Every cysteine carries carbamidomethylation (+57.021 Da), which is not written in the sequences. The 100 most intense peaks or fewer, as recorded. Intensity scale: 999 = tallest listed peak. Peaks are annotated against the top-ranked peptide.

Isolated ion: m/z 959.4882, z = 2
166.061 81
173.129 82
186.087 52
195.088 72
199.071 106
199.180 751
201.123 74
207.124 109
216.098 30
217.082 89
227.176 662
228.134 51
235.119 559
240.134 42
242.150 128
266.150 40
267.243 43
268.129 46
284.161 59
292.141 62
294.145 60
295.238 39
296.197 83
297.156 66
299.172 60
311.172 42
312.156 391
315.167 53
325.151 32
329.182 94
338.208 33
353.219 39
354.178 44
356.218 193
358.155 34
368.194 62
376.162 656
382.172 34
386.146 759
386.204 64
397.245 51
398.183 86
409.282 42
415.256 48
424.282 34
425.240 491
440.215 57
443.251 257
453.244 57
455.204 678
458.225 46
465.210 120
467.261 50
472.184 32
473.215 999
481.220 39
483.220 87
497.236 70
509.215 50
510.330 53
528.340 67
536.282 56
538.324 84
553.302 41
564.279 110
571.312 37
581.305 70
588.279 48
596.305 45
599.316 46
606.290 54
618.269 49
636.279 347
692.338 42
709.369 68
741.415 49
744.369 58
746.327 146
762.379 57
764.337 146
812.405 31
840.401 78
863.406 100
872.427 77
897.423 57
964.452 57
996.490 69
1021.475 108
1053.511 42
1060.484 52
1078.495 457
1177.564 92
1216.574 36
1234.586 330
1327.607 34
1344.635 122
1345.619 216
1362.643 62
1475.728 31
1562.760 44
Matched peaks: y3 +HGY at 376.162, y4 +P at 473.215, y5 +Y at 636.279, y6 +Q at 764.337, y7 +V at 863.406, y8 +T at 964.452, y9 +G at 1021.475, y10 +G at 1078.495, y11 +V at 1177.564, y12 +G at 1234.586, y13 +Q at 1362.643, y14 +I at 1475.728, y15 +S at 1562.760, b2 +LI at 227.176, b3 +E at 356.218, b4 +S at 443.251, b7 +IQG at 741.415, y4-18 at 455.204, y10-18 at 1060.484, y12-18 at 1216.574, y13-18 at 1344.635, y13-17 at 1345.619, b3-18 at 338.208, b4-18 at 425.240, b5-18 at 538.324, a2 at 199.180, a4 at 415.256, int SI-28 at 173.129, int QG at 186.087, int HG at 195.088, int ES-18 at 199.071, int SI at 201.123, int PH-28 at 207.124, int GGT at 216.098, int ES at 217.082, int VQ at 228.134, int PH at 235.119, int IQ at 242.150, int PHG at 292.141, int IQG at 299.172, int SIQ-18 at 311.172, int VGGT at 315.167, int SIQ at 329.182, int SIQG at 386.204, int YPH at 398.183, int ESIQ at 458.225
Rank 1: LIESIQGVGGTVQYPHGY
Estimated confidence: 99%
Mods: none
Elemental formula: C87H132N22O27
Monoisotopic mass: 1916.9632 Da
Matched intensity: 69%
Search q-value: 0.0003
Taxon: Caenorhabditis elegans

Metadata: The origin of the sample is Caenorhabditis elegans. Recorded for this sample: strain: syp-4::ha(ie29); gfp::cosa-1(meIs8); genotype: HA-tagged SYP-4, GFP-tagged COSA-1; material: meiotic nuclei from germline; time: young adult (48 hours after L1); medium: peptone-enriched nematode growth medium with E. coli OP50; treatment: bait: anti-HA antibody (SYP-4::HA); extract: anti-HA immunoprecipitation, in-gel digestion. Proteolysis was carried out with chymotrypsin.